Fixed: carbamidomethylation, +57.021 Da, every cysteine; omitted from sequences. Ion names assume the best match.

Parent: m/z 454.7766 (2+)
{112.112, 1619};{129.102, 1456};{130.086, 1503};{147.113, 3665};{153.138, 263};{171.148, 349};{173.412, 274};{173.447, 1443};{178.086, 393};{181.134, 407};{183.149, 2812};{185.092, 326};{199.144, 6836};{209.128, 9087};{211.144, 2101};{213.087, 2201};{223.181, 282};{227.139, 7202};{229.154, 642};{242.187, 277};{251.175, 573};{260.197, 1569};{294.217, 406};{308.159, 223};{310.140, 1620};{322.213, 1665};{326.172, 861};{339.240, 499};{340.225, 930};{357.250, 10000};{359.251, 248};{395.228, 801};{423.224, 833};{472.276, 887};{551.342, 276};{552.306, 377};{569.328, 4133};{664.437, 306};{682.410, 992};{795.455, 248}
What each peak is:
- 112.112: a1
- 129.102: y1-18
- 130.086: y1-17
- 147.113: y1
- 183.149: internal IP-28
- 185.092: internal PD-28
- 199.144: a2
- 209.128: b2-18
- 211.144: internal IP
- 213.087: internal PD
- 227.139: b2
- 242.187: y2-18
- 260.197: y2
- 310.140: internal PDP
- 322.213: b3-18
- 326.172: internal IPD
- 339.240: y3-18
- 340.225: b3
- 357.250: y3
- 423.224: internal IPDP
- 472.276: y4
- 552.306: b5
- 569.328: y5
- 682.410: y6
Call: [Delta:H(2)C(2)]-ISIPDPLK
Assignment confidence: 0.85
Not ruled out: other (confidence 0.15)
Modified residues: an acetaldehyde adduct on the N-terminus | Precursor error: +0.9 ppm | Matched intensity: 90% | Bonds covered: 6 of 7 | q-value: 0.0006 | Order not fixed by the main ion series: I1-S2

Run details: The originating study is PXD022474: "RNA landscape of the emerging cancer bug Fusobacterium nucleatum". Sample species: Fusobacterium nucleatum subsp. nucleatum ATCC 23726. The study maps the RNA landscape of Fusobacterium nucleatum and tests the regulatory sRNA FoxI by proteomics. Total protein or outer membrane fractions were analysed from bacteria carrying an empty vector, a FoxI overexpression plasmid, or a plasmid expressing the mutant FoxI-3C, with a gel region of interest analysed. Recorded for this sample: strain: ATCC 23726. Proteolytic enzyme: trypsin. These are HCD spectra acquired on Orbitrap Fusion.